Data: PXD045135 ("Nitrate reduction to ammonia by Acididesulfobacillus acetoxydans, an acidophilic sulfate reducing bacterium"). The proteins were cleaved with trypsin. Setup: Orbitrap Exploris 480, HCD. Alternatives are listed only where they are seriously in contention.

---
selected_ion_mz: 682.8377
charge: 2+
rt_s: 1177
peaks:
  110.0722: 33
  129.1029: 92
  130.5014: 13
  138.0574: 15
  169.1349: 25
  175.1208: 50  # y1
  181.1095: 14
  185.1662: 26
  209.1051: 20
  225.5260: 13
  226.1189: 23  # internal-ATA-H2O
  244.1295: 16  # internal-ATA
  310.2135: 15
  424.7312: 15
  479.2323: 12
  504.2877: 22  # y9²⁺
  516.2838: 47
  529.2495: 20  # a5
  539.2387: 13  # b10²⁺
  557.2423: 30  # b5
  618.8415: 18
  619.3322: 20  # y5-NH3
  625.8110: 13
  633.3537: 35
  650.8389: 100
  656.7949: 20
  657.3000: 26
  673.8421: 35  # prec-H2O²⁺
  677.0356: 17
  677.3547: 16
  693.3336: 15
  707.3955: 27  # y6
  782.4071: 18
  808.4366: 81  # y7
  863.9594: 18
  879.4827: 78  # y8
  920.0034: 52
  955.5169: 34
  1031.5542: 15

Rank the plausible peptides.
(pyro)-QMDKATAQGYLR
Confidence in the match: very strong, 99%
Competing matches: none

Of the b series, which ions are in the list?
b5 and b10.

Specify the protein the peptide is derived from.
Nitroreductase family (DEACI_0747, A0A8S0XV88), residues 118 to 129; it is shared, with other genes numbering 1.